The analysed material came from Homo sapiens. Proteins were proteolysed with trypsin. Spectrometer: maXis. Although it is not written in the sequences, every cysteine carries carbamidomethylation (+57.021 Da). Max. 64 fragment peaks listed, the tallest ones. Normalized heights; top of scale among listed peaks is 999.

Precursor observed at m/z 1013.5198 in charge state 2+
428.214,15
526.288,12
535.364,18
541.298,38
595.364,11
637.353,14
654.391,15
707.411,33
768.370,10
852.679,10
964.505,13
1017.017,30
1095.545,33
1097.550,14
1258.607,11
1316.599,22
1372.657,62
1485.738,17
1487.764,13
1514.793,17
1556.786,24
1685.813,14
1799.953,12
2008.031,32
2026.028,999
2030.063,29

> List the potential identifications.
- LNLEAINYMAADGDFKIK, very strong

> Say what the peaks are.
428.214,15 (?)
526.288,12 (?)
535.364,18 (y4)
541.298,38 (b5)
595.364,11 (?)
637.353,14 (b6-NH3)
654.391,15 (b6)
707.411,33 (y6)
768.370,10 (?)
852.679,10 (?)
964.505,13 (y9)
1017.017,30 (?)
1095.545,33 (y10)
1097.550,14 (?)
1258.607,11 (y11)
1316.599,22 (?)
1372.657,62 (y12)
1485.738,17 (y13)
1487.764,13 (?)
1514.793,17 (?)
1556.786,24 (y14)
1685.813,14 (y15)
1799.953,12 (?)
2008.031,32 (?)
2026.028,999 (precursor)
2030.063,29 (?)

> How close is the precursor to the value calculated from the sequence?
Calc. m/z 1013.5193, error +0.5 ppm.

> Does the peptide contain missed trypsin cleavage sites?
It contains 1, located after K16.